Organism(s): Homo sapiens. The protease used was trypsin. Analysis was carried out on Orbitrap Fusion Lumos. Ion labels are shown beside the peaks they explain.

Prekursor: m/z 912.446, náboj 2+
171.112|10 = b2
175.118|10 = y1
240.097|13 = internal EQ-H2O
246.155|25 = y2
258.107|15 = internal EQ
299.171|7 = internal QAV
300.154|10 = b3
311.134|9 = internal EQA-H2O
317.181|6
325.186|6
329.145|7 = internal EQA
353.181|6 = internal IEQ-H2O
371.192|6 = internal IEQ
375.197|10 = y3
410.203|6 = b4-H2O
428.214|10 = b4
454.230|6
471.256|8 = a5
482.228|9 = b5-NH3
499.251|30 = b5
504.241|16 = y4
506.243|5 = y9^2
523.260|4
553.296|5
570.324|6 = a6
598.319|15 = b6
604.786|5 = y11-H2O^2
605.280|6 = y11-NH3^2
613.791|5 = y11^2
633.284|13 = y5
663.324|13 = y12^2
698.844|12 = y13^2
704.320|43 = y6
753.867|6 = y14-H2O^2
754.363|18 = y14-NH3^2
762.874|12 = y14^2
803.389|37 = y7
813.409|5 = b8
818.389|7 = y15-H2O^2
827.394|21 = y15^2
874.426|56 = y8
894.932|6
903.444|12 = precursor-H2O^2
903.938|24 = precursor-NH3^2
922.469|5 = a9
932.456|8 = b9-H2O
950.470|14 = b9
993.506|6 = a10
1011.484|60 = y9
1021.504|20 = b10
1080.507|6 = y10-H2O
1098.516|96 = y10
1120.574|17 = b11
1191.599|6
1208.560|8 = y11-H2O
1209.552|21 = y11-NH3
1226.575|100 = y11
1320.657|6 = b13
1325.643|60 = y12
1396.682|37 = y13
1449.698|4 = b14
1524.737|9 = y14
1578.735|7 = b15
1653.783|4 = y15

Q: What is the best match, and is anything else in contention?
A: GIEQAVQSHAVAEEEAR (99%)

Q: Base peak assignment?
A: Ion: y11. m/z: 1226.575. Corresponds to the last 11 residues (QSHAVAEEEAR), charge 1+.